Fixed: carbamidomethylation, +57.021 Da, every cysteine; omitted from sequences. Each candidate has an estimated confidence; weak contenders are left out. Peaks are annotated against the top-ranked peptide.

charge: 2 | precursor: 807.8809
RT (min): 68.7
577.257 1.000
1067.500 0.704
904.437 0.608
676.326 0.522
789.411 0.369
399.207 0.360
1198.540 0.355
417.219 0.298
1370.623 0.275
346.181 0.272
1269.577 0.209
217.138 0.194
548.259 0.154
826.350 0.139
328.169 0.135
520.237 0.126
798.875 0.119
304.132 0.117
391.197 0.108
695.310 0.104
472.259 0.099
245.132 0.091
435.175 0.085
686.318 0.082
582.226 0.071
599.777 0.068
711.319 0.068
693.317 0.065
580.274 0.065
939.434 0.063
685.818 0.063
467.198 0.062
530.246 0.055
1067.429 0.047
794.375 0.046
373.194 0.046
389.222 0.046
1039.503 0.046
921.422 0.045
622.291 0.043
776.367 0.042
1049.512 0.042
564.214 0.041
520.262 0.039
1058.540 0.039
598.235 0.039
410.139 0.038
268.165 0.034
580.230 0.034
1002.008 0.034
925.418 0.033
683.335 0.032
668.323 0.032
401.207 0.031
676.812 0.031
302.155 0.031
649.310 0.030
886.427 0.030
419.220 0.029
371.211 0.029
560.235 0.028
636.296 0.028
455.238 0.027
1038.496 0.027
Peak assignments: y3 +TDR 391.20, y4 +E 520.24, y5 +G 577.26, y6 +V 676.33, y7 +L 789.41, y8 +D 904.44, y9 +Y 1067.50, y10 +M 1198.54, y10^2+ 599.78, y11 +A 1269.58, y12 +T 1370.62, y12^2+ 685.82, b2 +MI 245.13, b3 +T 346.18, b4 +A 417.22, b5 +M 548.26, b6 +Y 711.32, b7 +D 826.35, b8 +L 939.43, b9 +V 1038.50, y5-17 560.24, y8-18 886.43, y12-18^2+ 676.81, b3-18 328.17, b4-18 399.21, b5-18 530.25, b6-18 693.32, b8-18 921.42, a2 217.14, a4 389.22, a5 520.26, precursor-18^2+ 798.88, int(TAM) 304.13, int(MYD) 410.14, int(TAMY) 467.20, y12^2+ M+1 686.32
Candidates:
#1 MITAMYDLVGETDR (high)
Modifications: none
Formula: C68H111N17O24S2
Calculated monoisotopic mass: 1613.7429 Da
Precursor mass error: +2.7 ppm
Cleavages seen: 10 of 13
Residues the ladder does not order: M1-I2, T12-R14

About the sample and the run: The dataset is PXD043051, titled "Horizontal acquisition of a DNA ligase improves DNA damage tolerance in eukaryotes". Biological source: Adineta vaga. The sample: material: whole animal soluble protein extract. The protein sample was treated with trypsin for digestion. Mass spectrometer used: timsTOF Pro.